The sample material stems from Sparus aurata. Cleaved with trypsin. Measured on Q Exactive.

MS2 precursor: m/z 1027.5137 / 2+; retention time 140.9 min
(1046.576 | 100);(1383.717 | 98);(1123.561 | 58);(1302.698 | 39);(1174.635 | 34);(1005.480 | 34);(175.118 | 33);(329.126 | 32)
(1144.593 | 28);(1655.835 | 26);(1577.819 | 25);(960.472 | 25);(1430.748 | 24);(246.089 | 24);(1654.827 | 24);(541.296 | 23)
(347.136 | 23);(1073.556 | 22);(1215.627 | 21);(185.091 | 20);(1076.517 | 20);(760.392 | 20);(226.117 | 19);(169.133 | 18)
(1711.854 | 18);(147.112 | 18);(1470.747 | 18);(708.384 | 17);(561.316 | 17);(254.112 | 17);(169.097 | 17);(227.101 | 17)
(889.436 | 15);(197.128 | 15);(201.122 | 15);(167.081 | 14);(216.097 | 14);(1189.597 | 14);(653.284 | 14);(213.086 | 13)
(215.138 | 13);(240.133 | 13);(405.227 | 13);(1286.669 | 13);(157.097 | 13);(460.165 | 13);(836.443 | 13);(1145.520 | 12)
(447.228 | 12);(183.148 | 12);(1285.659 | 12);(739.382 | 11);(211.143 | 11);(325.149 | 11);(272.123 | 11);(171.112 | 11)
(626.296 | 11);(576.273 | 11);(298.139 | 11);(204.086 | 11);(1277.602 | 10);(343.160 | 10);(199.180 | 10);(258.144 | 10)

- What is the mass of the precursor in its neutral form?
  2053.013 Da; that is (m/z − 1.00728) times 2.

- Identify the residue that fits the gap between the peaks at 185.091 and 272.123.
  The distance between the peaks is 87.032, which fits the residue mass of serine (S), 87.032.

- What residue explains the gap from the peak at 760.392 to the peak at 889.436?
  A gap of 129.044 fits glutamate (E), residue mass 129.043.

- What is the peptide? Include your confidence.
  PSSAGPSSPAAALAEALENSAR (prob. 0.99)

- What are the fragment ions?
  a2	157.097
b2-H2O	167.081
y1	175.118
b2	185.091
internal SAG	216.097
internal AGP	226.117
internal PAA	240.133
b3-H2O	254.112
b3	272.123
b4-H2O	325.149
b4	343.160
y4	447.228
y5	576.273
b8-H2O	653.284
y7	760.392
y8	889.436
y9	960.472
y10	1073.556
y11	1144.593
y12	1215.627
y13	1286.669
y14	1383.717
y15	1470.747
y17	1654.827
y17 M+1	1655.835
y18	1711.854

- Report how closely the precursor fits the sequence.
  Expected m/z 1027.5111; deviation +2.5 ppm.

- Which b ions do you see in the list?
  b2, b3 and b4.

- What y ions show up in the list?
  y1, y4, y5, y7, y8, y9, y10, y11, y12, y13, y14, y15, y17 and y18.

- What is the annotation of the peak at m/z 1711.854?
  m/z 1711.854 corresponds to y18, i.e. the last 18 residues (GPSSPAAALAEALENSAR), charge 1+.